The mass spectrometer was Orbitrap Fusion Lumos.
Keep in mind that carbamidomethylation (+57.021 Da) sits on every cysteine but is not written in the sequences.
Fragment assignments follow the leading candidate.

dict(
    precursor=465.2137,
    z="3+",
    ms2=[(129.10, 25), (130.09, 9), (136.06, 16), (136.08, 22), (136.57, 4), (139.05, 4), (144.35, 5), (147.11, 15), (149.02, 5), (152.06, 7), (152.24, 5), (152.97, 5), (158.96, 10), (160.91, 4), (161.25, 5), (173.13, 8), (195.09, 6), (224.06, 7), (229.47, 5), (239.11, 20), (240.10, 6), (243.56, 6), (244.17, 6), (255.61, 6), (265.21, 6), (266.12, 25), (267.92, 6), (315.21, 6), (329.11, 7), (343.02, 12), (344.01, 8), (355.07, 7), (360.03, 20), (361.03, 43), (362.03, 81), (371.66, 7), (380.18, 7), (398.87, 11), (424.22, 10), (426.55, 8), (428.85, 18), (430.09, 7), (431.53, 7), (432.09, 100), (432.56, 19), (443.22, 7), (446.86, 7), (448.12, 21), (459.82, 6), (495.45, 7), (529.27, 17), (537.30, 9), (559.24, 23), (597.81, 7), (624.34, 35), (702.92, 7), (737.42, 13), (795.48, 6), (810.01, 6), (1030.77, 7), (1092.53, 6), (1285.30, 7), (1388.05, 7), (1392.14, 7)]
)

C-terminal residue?
Lysine (K)

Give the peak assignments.
147.11 [y1]; 424.22 [y3]; 537.30 [y4]; 624.34 [y5]; 737.42 [y6]; 431.53 [y10+++]; 239.11 [b2]; 329.11 [b5++]; 129.10 [y1-H2O]; 130.09 [y1-NH3]; 529.27 [y9-H3PO4++]; 597.81 [y10-H3PO4++]; 559.24 [b5-H3PO4]; 380.18 [b7-H3PO4++]; 432.56 [p-H3PO4+++]; 136.08 [Y immonium]

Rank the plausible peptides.
THNS(ph)HLSLNYK
Reliability: secure, 99%
Competing matches: n/a